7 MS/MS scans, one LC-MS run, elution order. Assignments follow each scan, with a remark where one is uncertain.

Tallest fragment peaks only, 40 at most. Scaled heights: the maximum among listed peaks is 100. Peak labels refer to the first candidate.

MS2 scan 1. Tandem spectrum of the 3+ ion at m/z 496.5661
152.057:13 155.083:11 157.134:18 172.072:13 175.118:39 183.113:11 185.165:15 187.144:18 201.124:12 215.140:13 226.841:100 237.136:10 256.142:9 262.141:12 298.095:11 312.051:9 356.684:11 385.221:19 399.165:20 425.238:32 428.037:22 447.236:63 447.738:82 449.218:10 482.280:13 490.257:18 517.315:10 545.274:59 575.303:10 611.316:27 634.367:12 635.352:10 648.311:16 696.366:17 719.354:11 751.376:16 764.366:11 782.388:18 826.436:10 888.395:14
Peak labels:
- 262.141: y2
- 385.221: b3
- 482.280: b4
- 545.274: y4
- 611.316: b5
- 764.366: b7-H2O
- 782.388: b7
Suggested sequence: LRDPENGC[Carbamidomethyl]PWDK via the M+1 peak (confidence 99%)
Species: Escherichia coli

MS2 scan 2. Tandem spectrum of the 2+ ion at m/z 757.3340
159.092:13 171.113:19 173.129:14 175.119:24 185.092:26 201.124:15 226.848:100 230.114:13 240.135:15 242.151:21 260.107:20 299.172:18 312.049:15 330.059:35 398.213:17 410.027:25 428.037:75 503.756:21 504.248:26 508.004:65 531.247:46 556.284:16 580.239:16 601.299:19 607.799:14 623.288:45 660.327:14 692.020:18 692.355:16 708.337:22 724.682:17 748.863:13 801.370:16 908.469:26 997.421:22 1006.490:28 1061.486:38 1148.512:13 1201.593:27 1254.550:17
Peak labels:
- 260.107: b2
- 997.421: y8
- 1254.550: y11
Suggested sequence: VC[Carbamidomethyl]ASVSYQQMHGF (confidence 40%); else none of these (confidence 60%)

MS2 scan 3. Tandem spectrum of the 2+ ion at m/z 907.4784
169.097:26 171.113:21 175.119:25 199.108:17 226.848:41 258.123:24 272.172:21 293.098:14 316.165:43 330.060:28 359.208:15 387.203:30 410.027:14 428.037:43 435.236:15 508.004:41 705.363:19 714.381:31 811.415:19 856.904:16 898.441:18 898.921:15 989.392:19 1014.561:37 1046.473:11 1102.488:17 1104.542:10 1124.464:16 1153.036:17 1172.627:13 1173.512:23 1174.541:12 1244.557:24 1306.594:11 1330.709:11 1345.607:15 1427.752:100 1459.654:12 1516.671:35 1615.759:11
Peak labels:
- 169.097: b2
- 175.119: y1
- 316.165: b3
- 359.208: a4
- 387.203: b4
- 705.363: y7
- 714.381: y15²⁺
- 1014.561: y10
- 1172.627: y12
- 1330.709: y14
- 1427.752: y15
Suggested sequence: PAFAPGTGTPVIGGLTSDR (confidence 90%)
Mass error: +2.9 ppm; Species: Escherichia coli

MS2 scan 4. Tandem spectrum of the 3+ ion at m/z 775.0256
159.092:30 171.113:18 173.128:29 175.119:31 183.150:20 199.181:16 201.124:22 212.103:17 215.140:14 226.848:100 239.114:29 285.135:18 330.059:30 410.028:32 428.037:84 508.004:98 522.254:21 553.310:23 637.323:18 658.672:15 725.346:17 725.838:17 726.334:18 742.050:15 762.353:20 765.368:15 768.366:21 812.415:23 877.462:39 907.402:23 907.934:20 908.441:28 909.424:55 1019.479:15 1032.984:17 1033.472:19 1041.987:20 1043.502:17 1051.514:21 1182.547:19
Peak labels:
- 175.119: y1
- 285.135: b2
- 637.323: y5
- 725.346: b6-NH3
- 1019.479: y17²⁺
- 1051.514: y9
- 1182.547: y10
Suggested sequence: HFLNMVC[Carbamidomethyl]THMADLDYGELR via the M+1 peak (confidence 65%); else none of these (confidence 35%)

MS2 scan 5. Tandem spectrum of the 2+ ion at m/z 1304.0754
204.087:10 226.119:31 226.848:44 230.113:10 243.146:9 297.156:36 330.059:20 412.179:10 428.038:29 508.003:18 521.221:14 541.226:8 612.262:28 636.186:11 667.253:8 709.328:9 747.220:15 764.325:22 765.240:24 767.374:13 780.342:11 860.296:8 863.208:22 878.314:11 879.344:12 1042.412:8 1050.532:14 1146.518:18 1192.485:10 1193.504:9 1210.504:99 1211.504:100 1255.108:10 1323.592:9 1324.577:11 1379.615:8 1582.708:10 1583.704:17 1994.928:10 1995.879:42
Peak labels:
- 297.156: internal APQ
- 521.221: y5
- 541.226: b5
- 612.262: b6
- 709.328: internal PQAPWE
- 764.325: y7
- 879.344: y8
- 1042.412: y9
- 1192.485: y11-H2O
- 1210.504: y11
- 1211.504: y11+i
- 1323.592: y12
- 1379.615: b13-NH3
- 1582.708: y15
- 1583.704: y15+i
Suggested sequence: DEAPQAPWEGTTIPAYDGWSDDGK via the M+1 peak (confidence 90%)
Species: Escherichia coli

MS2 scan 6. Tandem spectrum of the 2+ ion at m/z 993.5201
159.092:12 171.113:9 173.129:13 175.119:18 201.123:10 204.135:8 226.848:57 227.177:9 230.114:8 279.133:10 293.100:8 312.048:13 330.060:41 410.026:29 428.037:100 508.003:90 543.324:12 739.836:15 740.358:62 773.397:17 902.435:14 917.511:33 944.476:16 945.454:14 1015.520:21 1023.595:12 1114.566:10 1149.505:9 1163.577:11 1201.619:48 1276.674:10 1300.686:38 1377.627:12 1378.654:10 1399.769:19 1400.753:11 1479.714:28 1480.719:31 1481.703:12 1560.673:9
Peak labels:
- 175.119: y1
- 773.397: y7
- 902.435: y8
- 1015.520: y9
- 1201.619: y11
- 1300.686: y12
- 1399.769: y13
Suggested sequence: MTSGPIVVSVLEGENAVQR (confidence 90%)
Mass error: +0.2 ppm; Species: Escherichia coli

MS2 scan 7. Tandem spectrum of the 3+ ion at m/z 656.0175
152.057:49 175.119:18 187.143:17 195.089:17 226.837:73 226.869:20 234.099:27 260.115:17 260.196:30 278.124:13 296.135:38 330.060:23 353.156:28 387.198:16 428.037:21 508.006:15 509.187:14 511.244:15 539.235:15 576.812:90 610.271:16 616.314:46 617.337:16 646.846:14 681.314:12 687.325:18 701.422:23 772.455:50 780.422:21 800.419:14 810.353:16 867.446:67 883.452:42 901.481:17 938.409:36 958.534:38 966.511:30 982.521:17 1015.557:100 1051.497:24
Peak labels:
- 687.325: b6
- 780.422: y6
- 800.419: b7
- 867.446: y7
- 883.452: b8-H2O
- 901.481: b16-H2O²⁺
- 966.511: y8
- 982.521: b9-H2O
Suggested sequence: MIHTGFLTVVSYEEIVK (confidence 90%)
Mass error: +1.3 ppm

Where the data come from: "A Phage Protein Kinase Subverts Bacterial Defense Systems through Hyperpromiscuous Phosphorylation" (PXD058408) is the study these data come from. Sample origin: Escherichia coli. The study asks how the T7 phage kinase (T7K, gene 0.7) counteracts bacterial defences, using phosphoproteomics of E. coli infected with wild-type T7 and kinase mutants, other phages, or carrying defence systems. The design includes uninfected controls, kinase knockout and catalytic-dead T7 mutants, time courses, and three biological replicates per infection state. Cells were lysed in guanidinium buffer, proteins precipitated on filter plates and digested with trypsin, and phosphopeptides enriched with Fe-NTA beads. Recorded for this sample: material: cells. Peptides were generated by digestion with trypsin. These are HCD spectra.